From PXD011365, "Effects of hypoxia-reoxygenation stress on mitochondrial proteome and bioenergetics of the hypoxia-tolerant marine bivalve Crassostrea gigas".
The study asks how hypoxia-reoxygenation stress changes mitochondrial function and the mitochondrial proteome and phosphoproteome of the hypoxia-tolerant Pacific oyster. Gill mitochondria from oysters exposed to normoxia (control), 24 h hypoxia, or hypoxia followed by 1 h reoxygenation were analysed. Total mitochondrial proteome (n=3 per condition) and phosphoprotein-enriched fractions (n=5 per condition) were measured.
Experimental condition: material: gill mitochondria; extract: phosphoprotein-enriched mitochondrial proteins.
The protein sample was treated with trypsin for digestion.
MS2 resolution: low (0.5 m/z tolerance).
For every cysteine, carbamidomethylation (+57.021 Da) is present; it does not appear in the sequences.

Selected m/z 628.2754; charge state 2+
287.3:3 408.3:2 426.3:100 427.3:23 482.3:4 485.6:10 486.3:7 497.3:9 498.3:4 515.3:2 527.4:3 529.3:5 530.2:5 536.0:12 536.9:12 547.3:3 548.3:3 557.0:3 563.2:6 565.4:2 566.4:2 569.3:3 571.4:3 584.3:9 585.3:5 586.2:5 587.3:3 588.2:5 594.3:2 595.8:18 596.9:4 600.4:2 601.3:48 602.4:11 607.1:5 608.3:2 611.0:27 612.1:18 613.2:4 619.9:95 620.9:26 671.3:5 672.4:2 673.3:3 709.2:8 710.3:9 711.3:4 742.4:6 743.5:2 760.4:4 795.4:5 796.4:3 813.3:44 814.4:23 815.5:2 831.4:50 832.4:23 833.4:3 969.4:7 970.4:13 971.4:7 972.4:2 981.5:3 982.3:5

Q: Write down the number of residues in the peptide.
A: Its length is 11 residues.

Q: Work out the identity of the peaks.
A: y3 +M(ox)NK = 408.3, y6 +PGM(ox) = 709.2, y8 +PY = 969.4, y8(2+) = 485.6, y9(2+) +T = 536.0, b3 +GQT = 287.3, b5 +PY = 547.3, b5-H2O = 529.3, b8-NH3 = 831.4, b8-NH3 iso1 = 832.4

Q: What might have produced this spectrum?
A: GQTPYPGM(ox)M(ox)NK
Probability: 0.90

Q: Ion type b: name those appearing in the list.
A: b3 and b5.

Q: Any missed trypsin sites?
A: None present.